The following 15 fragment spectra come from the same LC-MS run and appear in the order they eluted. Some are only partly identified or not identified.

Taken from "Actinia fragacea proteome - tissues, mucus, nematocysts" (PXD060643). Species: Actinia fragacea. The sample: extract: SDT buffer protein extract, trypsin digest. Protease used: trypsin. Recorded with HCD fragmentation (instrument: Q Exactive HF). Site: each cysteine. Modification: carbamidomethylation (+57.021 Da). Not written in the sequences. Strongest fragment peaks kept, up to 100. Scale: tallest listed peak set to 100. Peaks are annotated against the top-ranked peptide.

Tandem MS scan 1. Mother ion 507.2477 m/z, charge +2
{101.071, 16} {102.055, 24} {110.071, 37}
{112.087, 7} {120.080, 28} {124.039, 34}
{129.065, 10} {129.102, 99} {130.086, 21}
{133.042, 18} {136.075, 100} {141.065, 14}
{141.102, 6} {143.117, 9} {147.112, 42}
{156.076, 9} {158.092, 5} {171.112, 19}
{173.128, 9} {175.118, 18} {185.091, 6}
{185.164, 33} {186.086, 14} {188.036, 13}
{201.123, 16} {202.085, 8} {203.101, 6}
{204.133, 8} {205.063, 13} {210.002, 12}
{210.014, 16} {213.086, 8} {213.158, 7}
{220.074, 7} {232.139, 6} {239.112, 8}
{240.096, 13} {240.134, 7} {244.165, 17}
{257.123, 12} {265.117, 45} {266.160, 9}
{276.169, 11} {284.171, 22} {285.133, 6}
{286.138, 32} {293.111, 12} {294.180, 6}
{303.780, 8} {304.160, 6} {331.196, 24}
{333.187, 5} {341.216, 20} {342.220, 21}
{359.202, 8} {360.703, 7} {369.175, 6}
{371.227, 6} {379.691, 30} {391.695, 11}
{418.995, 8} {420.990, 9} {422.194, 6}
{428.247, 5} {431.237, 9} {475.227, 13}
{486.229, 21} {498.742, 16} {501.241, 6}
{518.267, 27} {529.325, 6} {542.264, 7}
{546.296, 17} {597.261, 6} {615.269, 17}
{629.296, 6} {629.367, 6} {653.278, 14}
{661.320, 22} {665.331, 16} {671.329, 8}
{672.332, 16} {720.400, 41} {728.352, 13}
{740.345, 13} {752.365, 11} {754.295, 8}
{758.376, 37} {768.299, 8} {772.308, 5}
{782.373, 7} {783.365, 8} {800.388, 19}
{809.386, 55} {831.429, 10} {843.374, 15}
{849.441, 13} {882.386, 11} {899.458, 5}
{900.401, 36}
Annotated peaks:
* 147.112 = y1
* 284.171 = y2
* 486.229 = y4
* 615.269 = y5
* 728.352 = y6
* 843.374 = y7
* 422.194 = y7 2+
* 900.401 = y8
* 171.112 = b2
* 286.138 = b3
* 129.102 = y1-H2O
* 130.086 = y1-NH3
* 266.160 = y2-H2O
* 597.261 = y5-H2O
* 882.386 = y8-H2O
* 143.117 = a2
* 102.055 = imm E
* 110.071 = imm H
Best candidate: LGDLESDHK - secure, 99%
Precursor neutral mass: 1012.481 Da | Peptide ends: one end was not made by the enzyme | Order taken from the database: S6-D7

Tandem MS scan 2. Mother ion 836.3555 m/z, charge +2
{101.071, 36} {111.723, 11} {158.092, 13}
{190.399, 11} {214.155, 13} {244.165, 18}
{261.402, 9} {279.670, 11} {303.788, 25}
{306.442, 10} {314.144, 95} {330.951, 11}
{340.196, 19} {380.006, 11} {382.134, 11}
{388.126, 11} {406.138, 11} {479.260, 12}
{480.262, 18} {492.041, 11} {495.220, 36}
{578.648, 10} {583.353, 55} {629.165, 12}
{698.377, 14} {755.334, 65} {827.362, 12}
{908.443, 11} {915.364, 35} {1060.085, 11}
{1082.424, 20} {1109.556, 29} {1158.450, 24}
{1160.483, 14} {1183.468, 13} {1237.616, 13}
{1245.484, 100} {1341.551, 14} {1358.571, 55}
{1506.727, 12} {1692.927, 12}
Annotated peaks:
* 495.220 = y4
* 755.334 = y6
* 915.364 = y7
* 1158.450 = y9
* 1245.484 = y10
* 1358.571 = y11
* 314.144 = b3
* 1341.551 = y11-NH3
* 158.092 = a2
* 101.071 = imm Q
Best candidate: NAQISNECPYSCTK - probable, 90%
Precursor neutral mass: 1670.696 Da | Peptide ends: one end was not made by the enzyme | Order taken from the database: N1-Q3, N6-E7, P9-Y10, S11-K14

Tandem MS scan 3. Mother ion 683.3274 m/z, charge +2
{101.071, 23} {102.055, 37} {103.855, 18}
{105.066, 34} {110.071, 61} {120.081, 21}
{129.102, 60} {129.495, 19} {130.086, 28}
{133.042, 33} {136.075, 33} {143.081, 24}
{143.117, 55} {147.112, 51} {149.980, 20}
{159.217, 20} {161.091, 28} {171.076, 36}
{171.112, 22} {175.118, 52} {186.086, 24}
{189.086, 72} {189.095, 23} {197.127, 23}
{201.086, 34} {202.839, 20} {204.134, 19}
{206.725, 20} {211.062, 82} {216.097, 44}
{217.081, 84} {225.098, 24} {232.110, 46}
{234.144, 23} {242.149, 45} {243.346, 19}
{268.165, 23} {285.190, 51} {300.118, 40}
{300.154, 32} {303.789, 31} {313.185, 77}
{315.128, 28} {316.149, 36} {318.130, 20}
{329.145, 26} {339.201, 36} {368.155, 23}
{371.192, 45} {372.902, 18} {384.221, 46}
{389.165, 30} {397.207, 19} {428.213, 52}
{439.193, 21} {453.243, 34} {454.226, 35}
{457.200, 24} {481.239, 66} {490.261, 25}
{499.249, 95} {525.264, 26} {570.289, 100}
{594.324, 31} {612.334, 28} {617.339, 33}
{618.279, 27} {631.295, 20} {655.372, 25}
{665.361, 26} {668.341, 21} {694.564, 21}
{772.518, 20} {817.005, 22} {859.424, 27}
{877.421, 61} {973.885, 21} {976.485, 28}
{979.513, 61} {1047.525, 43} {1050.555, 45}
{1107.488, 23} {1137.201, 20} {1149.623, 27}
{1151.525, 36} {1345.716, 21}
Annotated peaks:
* 147.112 = y1
* 234.144 = y2
* 877.421 = y8
* 976.485 = y9
* 1047.525 = y10
* 189.086 = b2
* 318.130 = b3
* 389.165 = b4
* 129.102 = y1-H2O
* 130.086 = y1-NH3
* 171.076 = b2-H2O
* 300.118 = b3-H2O
* 161.091 = a2
* 102.055 = imm E
Best candidate: TSEAVNASELESK isolated at M+1 - secure, 99%
Precursor neutral mass: 1364.640 Da (M+1 peak) | Order taken from the database: T1-S2, N6-E11

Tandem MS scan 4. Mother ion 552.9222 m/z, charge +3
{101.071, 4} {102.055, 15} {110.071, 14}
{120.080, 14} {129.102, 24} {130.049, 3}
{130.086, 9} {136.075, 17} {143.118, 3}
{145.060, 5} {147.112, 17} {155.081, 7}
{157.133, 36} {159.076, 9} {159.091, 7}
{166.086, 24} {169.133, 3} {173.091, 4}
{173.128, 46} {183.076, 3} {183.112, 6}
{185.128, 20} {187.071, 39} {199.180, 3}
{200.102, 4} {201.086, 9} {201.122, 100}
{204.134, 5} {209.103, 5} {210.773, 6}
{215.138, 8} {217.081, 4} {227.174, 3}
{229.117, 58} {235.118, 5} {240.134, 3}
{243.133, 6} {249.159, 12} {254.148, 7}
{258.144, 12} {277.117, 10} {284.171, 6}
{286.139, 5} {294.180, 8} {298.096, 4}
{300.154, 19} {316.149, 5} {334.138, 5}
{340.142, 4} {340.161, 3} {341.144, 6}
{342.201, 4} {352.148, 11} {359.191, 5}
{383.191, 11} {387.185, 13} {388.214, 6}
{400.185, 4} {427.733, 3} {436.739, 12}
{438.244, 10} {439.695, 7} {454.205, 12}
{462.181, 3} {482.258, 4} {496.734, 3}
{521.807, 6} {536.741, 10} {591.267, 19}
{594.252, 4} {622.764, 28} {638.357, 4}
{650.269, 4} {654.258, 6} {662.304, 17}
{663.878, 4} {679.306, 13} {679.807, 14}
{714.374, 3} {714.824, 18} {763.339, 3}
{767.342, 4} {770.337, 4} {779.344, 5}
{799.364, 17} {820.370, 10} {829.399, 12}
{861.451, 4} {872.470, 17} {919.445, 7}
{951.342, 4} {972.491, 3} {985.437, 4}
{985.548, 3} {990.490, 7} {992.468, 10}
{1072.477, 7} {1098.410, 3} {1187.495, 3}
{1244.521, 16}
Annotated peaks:
* 147.112 = y1
* 294.180 = y2
* 454.205 = y3
* 591.267 = y4
* 662.304 = y5
* 799.364 = y6
* 400.185 = y6 2+
* 985.437 = y7
* 1072.477 = y8
* 536.741 = y8 2+
* 1187.495 = y9
* 594.252 = y9 2+
* 1244.521 = y10
* 622.764 = y10 2+
* 679.306 = y11 2+
* 714.824 = y12 2+
* 779.344 = y13 2+
* 229.117 = b2
* 300.154 = b3
* 129.102 = y1-H2O
* 130.086 = y1-NH3
* 770.337 = y13-H2O 2+
* 201.122 = a2
* 157.133 = int(AI-CO)
* 173.091 = int(EA-CO)
* 183.076 = int(EA-H2O)
* 185.128 = int(AI)
* 201.086 = int(EA)
* 209.103 = int(HA)
* 286.139 = int(IGD)
* 298.096 = int(HC)
* 102.055 = imm E
* 110.071 = imm H
* 120.080 = imm F
* 159.091 = imm W
* 679.807 = y11 2+ isotope
Best candidate: VEAIGDSWHAHCFK - secure, 99%
Precursor neutral mass: 1655.745 Da | Peptide ends: one end was not made by the enzyme | Order taken from the database: none

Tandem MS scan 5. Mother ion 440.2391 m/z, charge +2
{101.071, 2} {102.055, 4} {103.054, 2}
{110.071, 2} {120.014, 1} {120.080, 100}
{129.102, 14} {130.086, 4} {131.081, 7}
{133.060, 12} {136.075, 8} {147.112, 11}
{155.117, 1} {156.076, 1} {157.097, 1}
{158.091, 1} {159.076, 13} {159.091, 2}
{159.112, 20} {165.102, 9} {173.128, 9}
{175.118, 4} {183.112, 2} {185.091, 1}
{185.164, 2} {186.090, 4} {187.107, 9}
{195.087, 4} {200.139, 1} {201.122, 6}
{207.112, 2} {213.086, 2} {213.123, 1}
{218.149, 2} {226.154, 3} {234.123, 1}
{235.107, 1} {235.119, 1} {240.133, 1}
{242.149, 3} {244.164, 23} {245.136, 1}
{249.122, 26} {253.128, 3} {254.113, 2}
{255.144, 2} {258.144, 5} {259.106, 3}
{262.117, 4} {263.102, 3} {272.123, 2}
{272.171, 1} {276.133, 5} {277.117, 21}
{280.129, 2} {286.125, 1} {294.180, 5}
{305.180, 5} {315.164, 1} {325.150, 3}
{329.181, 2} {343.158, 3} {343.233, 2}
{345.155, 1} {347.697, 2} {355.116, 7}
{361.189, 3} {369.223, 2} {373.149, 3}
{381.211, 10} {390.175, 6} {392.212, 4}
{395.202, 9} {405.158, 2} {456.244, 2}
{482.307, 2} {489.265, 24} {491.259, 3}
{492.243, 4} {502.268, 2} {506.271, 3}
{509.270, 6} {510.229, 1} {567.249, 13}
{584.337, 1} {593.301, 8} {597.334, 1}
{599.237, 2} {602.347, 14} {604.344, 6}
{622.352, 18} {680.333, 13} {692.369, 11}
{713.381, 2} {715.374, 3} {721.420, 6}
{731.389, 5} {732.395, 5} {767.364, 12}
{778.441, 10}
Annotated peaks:
* 147.112 = y1
* 244.164 = y2
* 343.233 = y3
* 604.344 = y5
* 732.395 = y6
* 276.133 = b2
* 390.175 = b3
* 129.102 = y1-H2O
* 130.086 = y1-NH3
* 226.154 = y2-H2O
* 715.374 = y6-NH3
* 259.106 = b2-NH3
* 373.149 = b3-NH3
* 101.071 = imm Q
* 120.080 = imm F
Best candidate: FQNFVPK - probable, 85%
Precursor neutral mass: 878.464 Da | Peptide ends: one end was not made by the enzyme | Order taken from the database: none

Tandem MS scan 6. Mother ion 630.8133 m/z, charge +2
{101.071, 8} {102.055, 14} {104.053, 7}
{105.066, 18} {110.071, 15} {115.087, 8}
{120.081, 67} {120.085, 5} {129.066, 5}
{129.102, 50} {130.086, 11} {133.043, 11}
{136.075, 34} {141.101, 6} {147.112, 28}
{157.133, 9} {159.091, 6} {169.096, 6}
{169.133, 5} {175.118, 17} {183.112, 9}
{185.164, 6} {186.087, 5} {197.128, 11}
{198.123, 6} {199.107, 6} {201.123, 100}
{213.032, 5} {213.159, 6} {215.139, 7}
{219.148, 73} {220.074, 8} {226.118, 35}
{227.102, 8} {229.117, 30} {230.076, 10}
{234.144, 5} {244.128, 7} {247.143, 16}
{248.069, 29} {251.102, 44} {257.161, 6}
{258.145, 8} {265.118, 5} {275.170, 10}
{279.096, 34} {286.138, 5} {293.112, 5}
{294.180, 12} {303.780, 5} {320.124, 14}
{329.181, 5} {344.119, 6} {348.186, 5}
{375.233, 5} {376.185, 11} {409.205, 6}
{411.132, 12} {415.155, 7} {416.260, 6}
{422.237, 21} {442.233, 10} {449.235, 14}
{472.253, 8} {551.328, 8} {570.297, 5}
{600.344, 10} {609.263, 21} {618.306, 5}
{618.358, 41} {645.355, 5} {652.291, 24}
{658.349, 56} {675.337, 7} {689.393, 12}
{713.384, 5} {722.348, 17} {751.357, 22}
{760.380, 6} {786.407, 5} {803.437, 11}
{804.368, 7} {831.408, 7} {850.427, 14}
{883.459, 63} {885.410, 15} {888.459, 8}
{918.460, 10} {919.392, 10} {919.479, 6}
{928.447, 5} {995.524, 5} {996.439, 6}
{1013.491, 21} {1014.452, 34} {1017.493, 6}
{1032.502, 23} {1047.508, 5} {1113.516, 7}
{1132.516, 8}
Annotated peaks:
* 147.112 = y1
* 275.170 = y2
* 422.237 = y3
* 618.358 = y5
* 689.393 = y6
* 803.437 = y7
* 918.460 = y8
* 1032.502 = y9
* 229.117 = b2
* 129.102 = y1-H2O
* 130.086 = y1-NH3
* 257.161 = y2-H2O
* 258.145 = y2-NH3
* 786.407 = y7-NH3
* 201.123 = a2
* 344.119 = int(NDN)
* 415.155 = int(NDNA)
* 472.253 = int(PVFQ)
* 101.071 = imm Q
* 120.081 = imm F
Best candidate: DINDNAPVFQK - secure, 99%
Precursor neutral mass: 1259.612 Da | Order taken from the database: D1-I2, P7-V8

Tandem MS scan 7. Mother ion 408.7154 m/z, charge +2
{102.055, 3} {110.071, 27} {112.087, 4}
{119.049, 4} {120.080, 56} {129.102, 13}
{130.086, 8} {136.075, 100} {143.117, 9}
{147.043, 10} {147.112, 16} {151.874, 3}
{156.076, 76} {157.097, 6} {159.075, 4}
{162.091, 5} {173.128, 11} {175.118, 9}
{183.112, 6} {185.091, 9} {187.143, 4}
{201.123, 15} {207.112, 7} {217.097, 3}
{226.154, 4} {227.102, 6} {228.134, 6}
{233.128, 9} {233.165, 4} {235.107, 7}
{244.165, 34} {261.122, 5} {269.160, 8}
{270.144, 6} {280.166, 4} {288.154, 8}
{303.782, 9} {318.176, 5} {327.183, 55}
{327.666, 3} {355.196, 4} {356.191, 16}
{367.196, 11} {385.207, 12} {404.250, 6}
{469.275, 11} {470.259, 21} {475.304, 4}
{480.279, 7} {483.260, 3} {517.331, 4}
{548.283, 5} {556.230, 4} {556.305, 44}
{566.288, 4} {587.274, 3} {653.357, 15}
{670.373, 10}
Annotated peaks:
* 156.076 = y1
* 269.160 = y2
* 356.191 = y3
* 469.275 = y4
* 556.305 = y5
* 653.357 = y6
* 327.183 = y6 2+
* 261.122 = b2
* 318.176 = y6-H2O 2+
* 233.128 = a2
* 157.097 = int(PS-CO)
* 173.128 = int(SL-CO)
* 183.112 = int(SL-H2O)
* 185.091 = int(PS)
* 201.123 = int(SL)
* 270.144 = int(SLS-H2O)
* 288.154 = int(SLS)
* 385.207 = int(PSLS)
* 110.071 = imm H
* 136.075 = imm Y
Best candidate: YPSLSIH - secure, 99%
Precursor neutral mass: 815.416 Da | Peptide ends: one end was not made by the enzyme | Order taken from the database: none

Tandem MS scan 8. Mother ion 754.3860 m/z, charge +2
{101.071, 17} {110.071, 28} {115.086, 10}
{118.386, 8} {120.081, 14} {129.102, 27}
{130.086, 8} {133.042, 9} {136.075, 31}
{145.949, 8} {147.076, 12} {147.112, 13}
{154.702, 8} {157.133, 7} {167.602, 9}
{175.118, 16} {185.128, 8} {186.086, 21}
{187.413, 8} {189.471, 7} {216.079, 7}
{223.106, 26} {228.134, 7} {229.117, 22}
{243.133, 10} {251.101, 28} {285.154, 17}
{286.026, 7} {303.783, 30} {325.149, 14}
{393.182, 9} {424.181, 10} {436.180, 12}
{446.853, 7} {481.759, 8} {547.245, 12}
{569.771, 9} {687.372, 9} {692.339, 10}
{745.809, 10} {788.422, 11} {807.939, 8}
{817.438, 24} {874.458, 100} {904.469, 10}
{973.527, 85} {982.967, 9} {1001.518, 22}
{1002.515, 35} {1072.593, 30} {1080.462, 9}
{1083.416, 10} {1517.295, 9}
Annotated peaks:
* 175.118 = y1
* 817.438 = y7
* 874.458 = y8
* 973.527 = y9
* 1072.593 = y10
* 251.101 = b2
* 436.180 = b4
* 1002.515 = b10
* 223.106 = a2
* 186.086 = int(GQ)
* 228.134 = int(QV)
* 285.154 = int(GQV)
* 101.071 = imm Q
* 136.075 = imm Y
Best candidate: SYGQVVGPITETTR - secure, 99%
Precursor neutral mass: 1506.757 Da | Order taken from the database: S1-Y2, G3-Q4, P8-T10, E11-T13

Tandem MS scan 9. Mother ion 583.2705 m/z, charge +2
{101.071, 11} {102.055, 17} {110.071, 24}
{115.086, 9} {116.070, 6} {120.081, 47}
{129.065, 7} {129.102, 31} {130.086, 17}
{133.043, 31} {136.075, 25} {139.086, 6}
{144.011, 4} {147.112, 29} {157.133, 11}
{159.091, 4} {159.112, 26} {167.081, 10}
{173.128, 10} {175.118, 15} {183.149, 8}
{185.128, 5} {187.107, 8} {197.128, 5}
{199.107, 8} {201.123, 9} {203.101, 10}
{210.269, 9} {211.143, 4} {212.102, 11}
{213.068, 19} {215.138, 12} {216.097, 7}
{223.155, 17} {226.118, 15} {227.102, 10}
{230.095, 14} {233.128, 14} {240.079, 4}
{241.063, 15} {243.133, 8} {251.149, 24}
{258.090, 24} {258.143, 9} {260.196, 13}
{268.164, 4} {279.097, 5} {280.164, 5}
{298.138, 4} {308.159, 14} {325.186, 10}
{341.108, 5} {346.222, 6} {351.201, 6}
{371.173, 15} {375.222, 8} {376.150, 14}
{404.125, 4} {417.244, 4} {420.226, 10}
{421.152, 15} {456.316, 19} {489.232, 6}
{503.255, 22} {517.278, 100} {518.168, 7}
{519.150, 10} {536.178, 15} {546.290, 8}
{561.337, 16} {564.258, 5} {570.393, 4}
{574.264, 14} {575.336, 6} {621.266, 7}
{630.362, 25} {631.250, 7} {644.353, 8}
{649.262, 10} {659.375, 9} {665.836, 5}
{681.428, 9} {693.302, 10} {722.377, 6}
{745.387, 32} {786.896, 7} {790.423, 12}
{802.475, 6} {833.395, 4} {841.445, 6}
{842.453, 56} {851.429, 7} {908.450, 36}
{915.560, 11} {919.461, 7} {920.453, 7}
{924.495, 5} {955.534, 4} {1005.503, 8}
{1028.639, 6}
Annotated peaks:
* 147.112 = y1
* 260.196 = y2
* 420.226 = y3
* 517.278 = y4
* 630.362 = y5
* 745.387 = y6
* 908.450 = y7
* 1005.503 = y8
* 503.255 = y8 2+
* 258.090 = b2
* 421.152 = b3
* 536.178 = b4
* 649.262 = b5
* 129.102 = y1-H2O
* 130.086 = y1-NH3
* 240.079 = b2-H2O
* 518.168 = b4-H2O
* 631.250 = b5-H2O
* 133.043 = a1
* 230.095 = a2
* 621.266 = a5
* 574.264 = precursor-H2O 2+
* 371.173 = int(IPC)
* 376.150 = int(PYD)
* 489.232 = int(PYDI)
* 136.075 = imm Y
Best candidate: CPYDIPCLK - secure, 99%
Precursor neutral mass: 1164.526 Da | Peptide ends: one end was not made by the enzyme | Order taken from the database: none

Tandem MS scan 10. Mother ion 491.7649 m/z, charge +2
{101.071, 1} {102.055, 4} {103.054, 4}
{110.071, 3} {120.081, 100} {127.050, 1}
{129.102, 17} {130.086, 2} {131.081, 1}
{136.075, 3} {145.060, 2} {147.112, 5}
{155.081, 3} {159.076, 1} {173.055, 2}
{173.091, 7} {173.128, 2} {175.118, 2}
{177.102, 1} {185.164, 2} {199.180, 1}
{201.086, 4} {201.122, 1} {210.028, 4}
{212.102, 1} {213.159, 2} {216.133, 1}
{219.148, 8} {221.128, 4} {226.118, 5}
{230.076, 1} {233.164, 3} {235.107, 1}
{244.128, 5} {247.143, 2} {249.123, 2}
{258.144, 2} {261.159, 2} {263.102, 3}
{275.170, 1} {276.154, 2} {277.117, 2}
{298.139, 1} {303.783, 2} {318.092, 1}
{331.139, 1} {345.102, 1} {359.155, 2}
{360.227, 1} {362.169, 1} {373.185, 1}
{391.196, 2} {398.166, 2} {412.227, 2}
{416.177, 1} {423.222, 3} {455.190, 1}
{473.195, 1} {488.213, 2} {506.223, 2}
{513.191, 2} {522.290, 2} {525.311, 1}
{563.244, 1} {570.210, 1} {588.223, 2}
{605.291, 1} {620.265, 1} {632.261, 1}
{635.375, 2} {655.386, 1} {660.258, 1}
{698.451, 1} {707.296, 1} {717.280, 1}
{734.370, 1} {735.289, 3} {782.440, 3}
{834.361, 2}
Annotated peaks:
* 147.112 = y1
* 276.154 = y2
* 423.222 = y3
* 522.290 = y4
* 635.375 = y5
* 782.440 = y6
* 201.086 = b2
* 129.102 = y1-H2O
* 130.086 = y1-NH3
* 258.144 = y2-H2O
* 173.091 = a2
* 185.164 = int(LV-CO)
* 213.159 = int(LV)
* 219.148 = int(VF-CO)
* 233.164 = int(FL-CO)
* 247.143 = int(VF)
* 249.123 = int(EF-CO)
* 261.159 = int(FL)
* 277.117 = int(EF)
* 360.227 = int(FLV)
* 102.055 = imm E
* 120.081 = imm F
Best candidate: AEFLVFEK - probable, 90%
Precursor neutral mass: 981.515 Da | Peptide ends: one end was not made by the enzyme | Order taken from the database: A1-E2

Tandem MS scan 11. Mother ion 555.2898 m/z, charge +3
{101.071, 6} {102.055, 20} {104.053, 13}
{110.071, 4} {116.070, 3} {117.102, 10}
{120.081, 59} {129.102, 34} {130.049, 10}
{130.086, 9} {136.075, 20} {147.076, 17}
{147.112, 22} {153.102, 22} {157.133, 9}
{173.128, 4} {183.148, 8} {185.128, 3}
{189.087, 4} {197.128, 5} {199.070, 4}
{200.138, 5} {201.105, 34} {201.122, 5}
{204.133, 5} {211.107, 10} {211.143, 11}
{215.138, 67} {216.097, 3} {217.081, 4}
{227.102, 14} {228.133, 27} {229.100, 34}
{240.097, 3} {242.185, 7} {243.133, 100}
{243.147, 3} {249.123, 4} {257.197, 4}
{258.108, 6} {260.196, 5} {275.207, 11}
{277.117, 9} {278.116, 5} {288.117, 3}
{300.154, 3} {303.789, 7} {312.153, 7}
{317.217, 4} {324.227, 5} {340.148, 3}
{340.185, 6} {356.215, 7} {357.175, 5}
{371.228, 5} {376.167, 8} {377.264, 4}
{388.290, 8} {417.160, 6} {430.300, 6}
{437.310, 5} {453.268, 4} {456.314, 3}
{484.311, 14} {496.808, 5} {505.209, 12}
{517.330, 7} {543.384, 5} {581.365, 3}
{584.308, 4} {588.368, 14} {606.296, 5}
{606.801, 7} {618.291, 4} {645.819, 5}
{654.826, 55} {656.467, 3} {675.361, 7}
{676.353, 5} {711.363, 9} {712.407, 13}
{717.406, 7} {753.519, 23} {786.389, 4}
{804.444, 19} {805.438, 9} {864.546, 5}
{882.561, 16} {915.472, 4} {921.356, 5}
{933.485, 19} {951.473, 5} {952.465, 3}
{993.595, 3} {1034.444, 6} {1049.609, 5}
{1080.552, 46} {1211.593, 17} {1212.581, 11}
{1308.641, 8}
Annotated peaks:
* 147.112 = y1
* 275.207 = y2
* 388.290 = y3
* 517.330 = y4
* 588.368 = y5
* 717.406 = y6
* 804.444 = y7
* 933.485 = y8
* 1080.552 = y9
* 1211.593 = y10
* 606.296 = y10 2+
* 1308.641 = y11
* 654.826 = y11 2+
* 711.363 = y12 2+
* 243.133 = b2
* 356.215 = b3
* 453.268 = b4
* 584.308 = b5
* 129.102 = y1-H2O
* 130.086 = y1-NH3
* 257.197 = y2-H2O
* 915.472 = y8-H2O
* 645.819 = y11-H2O 2+
* 215.138 = a2
* 183.148 = int(IP-CO)
* 189.087 = int(ES-CO)
* 199.070 = int(ES-H2O)
* 201.105 = int(PM-CO)
* 211.143 = int(IP)
* 217.081 = int(ES)
* 229.100 = int(PM)
* 242.185 = int(IK)
* 249.123 = int(FE-CO)
* 277.117 = int(FE)
* 288.117 = int(SQ[Deamidated]A)
* 340.185 = int(EIP)
* 371.228 = int(EIK)
* 376.167 = int(PMF)
* 417.160 = int(ESQ[Deamidated]A)
* 505.209 = int(PMFE)
* 102.055 = imm E
* 104.053 = imm M
* 120.081 = imm F
* 606.801 = y10 2+ isotope
Best candidate: LEIPMFESQ[Deamidated]AEIKK - secure, 99%
Precursor neutral mass: 1662.848 Da | Order taken from the database: L1-E2

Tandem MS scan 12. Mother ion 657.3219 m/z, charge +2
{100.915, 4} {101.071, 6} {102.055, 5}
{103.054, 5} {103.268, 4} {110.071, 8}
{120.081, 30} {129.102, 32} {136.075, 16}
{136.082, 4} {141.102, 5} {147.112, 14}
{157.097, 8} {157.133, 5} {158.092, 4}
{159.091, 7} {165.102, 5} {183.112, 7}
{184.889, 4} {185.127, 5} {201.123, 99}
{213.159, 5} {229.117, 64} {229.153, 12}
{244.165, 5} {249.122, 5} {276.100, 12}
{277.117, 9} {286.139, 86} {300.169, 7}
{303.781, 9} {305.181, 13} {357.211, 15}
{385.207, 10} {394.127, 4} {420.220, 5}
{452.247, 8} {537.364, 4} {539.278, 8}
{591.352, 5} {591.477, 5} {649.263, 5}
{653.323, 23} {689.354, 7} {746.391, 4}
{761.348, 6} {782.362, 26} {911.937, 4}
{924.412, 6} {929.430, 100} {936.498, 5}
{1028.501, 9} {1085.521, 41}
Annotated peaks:
* 147.112 = y1
* 305.181 = y3
* 452.247 = y4
* 539.278 = y5
* 653.323 = y6
* 782.362 = y7
* 929.430 = y8
* 1028.501 = y9
* 1085.521 = y10
* 229.117 = b2
* 286.139 = b3
* 385.207 = b4
* 129.102 = y1-H2O
* 201.123 = a2
* 357.211 = a4
* 157.097 = int(GV)
* 249.122 = int(FE-CO)
* 277.117 = int(FE)
* 102.055 = imm E
* 120.081 = imm F
Best candidate: DLGVFENSFSAK - secure, 99%
Precursor neutral mass: 1312.629 Da | Peptide ends: one end was not made by the enzyme | Order taken from the database: D1-L2, S10-A11

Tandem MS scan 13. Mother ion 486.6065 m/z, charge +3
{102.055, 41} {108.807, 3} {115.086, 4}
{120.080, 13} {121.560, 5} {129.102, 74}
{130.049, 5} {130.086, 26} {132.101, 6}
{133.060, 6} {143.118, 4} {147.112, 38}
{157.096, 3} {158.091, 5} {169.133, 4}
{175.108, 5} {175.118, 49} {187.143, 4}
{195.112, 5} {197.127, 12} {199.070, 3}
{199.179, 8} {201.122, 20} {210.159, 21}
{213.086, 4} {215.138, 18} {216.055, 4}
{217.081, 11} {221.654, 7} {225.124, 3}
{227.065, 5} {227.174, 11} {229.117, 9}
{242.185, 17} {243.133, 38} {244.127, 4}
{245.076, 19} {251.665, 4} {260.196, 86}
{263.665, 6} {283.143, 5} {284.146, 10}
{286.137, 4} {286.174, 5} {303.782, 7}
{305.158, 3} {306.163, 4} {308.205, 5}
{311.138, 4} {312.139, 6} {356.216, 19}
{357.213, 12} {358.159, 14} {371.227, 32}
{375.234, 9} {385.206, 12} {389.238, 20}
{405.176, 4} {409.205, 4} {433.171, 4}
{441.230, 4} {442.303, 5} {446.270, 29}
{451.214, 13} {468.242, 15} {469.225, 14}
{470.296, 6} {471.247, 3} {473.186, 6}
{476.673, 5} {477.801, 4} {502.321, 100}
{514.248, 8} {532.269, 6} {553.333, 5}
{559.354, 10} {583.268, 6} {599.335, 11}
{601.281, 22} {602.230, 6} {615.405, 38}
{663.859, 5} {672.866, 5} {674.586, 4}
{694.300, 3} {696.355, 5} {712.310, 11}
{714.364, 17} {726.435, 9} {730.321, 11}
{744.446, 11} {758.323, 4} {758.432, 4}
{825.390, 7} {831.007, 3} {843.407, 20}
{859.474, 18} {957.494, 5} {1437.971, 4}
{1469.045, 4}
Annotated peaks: none made
Best candidate: none found
Precursor neutral mass: 1456.798 Da

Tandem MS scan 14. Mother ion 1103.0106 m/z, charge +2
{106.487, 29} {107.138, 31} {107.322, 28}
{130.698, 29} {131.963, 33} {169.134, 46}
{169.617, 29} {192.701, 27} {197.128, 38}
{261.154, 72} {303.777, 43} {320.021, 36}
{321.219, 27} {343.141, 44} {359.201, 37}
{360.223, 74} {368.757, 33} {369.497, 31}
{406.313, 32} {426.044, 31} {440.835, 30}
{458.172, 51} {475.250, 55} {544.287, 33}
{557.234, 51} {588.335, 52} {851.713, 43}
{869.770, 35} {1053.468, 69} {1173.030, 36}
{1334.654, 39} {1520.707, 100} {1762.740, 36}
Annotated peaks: none made
Best candidate: not identified
Precursor neutral mass: 2204.007 Da

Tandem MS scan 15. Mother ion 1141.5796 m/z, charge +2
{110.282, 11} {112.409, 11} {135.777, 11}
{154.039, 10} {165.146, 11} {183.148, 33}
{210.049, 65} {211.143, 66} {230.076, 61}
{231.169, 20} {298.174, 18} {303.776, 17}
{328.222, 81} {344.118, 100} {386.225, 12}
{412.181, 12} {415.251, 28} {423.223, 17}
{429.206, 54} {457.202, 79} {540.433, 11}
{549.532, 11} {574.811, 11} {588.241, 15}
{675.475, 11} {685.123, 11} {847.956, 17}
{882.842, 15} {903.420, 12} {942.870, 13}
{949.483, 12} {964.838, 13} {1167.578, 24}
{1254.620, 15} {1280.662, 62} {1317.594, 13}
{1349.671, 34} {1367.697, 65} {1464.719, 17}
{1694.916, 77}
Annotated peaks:
* 231.169 = y2
* 328.222 = y3
* 415.251 = y4
* 1694.916 = y16
* 847.956 = y16 2+
* 230.076 = b2
* 344.118 = b3
* 457.202 = b4
* 588.241 = b5
* 429.206 = a4
* 183.148 = int(PL-CO)
* 211.143 = int(PL)
* 298.174 = int(LSP)
* 423.223 = int(PPLD)
Best candidate: DNNIMPPLDTDKGETLLSPLV - probable, 90%
Precursor neutral mass: 2281.145 Da | Peptide ends: one end was not made by the enzyme | Order taken from the database: D1-N2, P6-L17, L20-V21